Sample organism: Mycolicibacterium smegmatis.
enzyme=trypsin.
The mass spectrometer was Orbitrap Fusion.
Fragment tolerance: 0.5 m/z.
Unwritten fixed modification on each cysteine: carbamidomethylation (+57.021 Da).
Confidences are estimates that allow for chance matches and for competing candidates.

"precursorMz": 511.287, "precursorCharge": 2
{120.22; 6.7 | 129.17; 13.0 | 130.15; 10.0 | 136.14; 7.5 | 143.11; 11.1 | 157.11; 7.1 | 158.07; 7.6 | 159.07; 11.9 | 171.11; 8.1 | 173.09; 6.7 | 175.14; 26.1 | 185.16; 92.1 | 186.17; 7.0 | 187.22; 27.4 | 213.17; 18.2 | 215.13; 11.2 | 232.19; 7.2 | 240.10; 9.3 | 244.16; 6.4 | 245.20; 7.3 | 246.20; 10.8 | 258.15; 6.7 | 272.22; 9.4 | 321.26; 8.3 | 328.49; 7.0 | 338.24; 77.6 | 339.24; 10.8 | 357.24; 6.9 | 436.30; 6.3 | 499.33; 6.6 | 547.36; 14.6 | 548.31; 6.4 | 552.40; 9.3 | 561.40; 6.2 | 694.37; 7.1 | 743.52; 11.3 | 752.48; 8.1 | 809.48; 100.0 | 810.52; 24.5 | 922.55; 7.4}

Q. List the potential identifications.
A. VIGSIVDYR [0.99]

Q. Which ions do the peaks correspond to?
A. y1 175.14, y2 338.24, y4 552.40, y6 752.48, y7 809.48, y8 922.55, b2 213.17, b4 357.24, y1-H2O 157.11, y1-NH3 158.07, y2-NH3 321.26, y3-NH3 436.30, a2 185.16, imm(Y) 136.14, y7 isotope 810.52

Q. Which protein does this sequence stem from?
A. Mannitol dehydrogenase (MSMEI_5426, I7G880), residues 121 to 129; number of other genes with the same peptide: 1.

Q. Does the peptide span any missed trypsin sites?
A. No, none.